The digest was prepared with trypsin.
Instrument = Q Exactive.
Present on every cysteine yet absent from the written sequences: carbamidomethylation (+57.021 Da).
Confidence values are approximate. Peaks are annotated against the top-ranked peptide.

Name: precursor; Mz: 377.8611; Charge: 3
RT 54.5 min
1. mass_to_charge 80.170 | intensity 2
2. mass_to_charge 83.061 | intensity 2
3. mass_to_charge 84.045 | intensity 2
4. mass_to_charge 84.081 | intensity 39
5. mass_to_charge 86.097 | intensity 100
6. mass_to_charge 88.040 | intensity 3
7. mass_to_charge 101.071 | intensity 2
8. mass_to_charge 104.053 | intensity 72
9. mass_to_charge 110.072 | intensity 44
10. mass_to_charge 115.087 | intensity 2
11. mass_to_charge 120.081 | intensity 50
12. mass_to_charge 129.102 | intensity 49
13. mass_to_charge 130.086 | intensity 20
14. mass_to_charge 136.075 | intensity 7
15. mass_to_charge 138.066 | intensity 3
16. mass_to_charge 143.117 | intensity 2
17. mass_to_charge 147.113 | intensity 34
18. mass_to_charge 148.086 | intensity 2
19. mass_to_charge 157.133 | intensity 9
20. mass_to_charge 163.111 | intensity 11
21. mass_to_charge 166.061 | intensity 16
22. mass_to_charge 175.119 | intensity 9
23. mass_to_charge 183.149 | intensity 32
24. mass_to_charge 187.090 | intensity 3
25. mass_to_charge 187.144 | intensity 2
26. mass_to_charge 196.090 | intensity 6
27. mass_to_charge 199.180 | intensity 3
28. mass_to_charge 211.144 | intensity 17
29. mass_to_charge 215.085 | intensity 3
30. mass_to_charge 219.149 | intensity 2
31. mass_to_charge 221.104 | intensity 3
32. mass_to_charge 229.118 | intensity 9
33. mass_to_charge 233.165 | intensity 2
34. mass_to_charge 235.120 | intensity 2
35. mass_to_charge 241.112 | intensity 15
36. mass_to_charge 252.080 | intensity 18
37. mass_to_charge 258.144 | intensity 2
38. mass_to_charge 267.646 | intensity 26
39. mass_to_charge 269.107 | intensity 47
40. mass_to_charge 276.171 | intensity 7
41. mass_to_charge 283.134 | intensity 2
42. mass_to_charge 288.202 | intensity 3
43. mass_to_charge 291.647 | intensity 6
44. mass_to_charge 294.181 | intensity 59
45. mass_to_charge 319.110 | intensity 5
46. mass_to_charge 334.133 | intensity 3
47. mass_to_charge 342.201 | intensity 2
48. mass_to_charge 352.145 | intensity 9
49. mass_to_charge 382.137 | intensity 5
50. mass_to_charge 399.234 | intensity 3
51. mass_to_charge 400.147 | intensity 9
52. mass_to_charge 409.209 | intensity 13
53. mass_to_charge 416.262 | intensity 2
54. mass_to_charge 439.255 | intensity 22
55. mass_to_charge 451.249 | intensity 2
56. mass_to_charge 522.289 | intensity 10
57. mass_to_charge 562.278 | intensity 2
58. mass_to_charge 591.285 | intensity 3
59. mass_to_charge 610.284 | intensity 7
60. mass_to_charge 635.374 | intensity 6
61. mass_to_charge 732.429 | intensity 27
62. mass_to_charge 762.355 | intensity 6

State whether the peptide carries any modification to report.
No, there is none to report.

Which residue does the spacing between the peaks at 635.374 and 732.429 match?
The separation is 97.055, consistent with proline (P) at residue mass 97.053.

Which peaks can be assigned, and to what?
147.113	y1 +K
294.181	y2 +F
409.209	y3 +D
522.289	y4 +I
635.374	y5 +I
732.429	y6 +P
400.147	b3 +MMH
610.284	b5 +PI
129.102	y1-H2O
130.086	y1-NH3
276.171	y2-H2O
382.137	b3-H2O
183.149	int. PI-CO
211.144	int. PI
229.118	int. ID
235.120	int. HP
241.112	int. MH-CO
269.107	int. MH
342.201	int. IID
439.255	int. PIID
84.081	Imm-K-NH3
86.097	Imm-L/I
88.040	Imm-D
104.053	Imm-M
110.072	Imm-H
120.081	Imm-F

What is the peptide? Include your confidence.
MMHPIIDFK
How sure: 90%
Next best: MHMPIIDFK, 5%
These differ by one swap of neighbours.

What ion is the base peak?
mz=86.097; ion=Imm-L/I; description=the immonium ion of leucine or isoleucine